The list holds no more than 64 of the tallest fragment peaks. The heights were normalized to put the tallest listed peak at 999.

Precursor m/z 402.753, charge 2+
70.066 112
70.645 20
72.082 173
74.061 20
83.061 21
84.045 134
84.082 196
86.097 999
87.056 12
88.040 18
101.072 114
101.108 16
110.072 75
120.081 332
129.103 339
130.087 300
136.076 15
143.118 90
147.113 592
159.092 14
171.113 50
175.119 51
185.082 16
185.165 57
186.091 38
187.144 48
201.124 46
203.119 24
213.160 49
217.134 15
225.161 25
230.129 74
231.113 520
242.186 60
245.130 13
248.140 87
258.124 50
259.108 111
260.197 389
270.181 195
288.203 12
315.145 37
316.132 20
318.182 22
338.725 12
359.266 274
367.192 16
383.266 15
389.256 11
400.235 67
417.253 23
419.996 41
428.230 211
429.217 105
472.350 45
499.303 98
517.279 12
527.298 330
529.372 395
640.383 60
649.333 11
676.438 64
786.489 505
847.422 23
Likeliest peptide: QFGLVLK
Confidence in the match: confident
Alternatives: nothing close
Bonds covered: 6 of 6 | Observed mass: 803.491 Da | Residues whose order the peaks leave open: none
Peaks accounted for: 72.082: imm(V); 84.045: imm(Q-NH3); 84.082: imm(K-NH3); 86.097: imm(L/I); 101.072: a1; 101.108: imm(K); 120.081: imm(F); 129.103: y1-H2O; 130.087: y1-NH3; 143.118: internal-GL-CO; 147.113: y1; 171.113: internal-GL; 185.165: internal-LV-CO; 213.160: internal-LV; 242.186: y2-H2O; 248.140: a2; 258.124: b2-H2O; 259.108: b2-NH3; 260.197: y2; 270.181: internal-GLV; 315.145: b3-H2O; 316.132: b3-NH3; 318.182: internal-FGL; 338.725: y6++; 359.266: y3; 383.266: internal-GLVL; 417.253: internal-FGLV; 428.230: b4-H2O; 429.217: b4-NH3; 472.350: y4; 527.298: b5-H2O; 529.372: y5; 640.383: b6-H2O; 676.438: y6

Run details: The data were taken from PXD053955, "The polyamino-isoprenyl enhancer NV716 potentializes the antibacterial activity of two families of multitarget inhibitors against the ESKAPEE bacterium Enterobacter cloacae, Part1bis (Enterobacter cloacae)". Organism of origin: Enterobacter cloacae. The study tests whether the membrane-permeabilizing enhancer NV716 lets oxadiazolone (OX) and cyclipostin/cyclophostin (CyC) inhibitors act on Enterobacter cloacae. It identifies their protein targets by click-chemistry activity-based protein profiling. Cultures were treated with alkyne probes iBPyneOX or CyC32yne plus NV716, or DMSO plus NV716 as the control. Biotin-clicked proteins were enriched on streptavidin and compared by label-free quantification. Digestion protease: trypsin. Mass spectrometer used: Q Exactive Plus. The peak lists were processed by MaxQuant, which moves fragments of known charge to their 1+ m/z.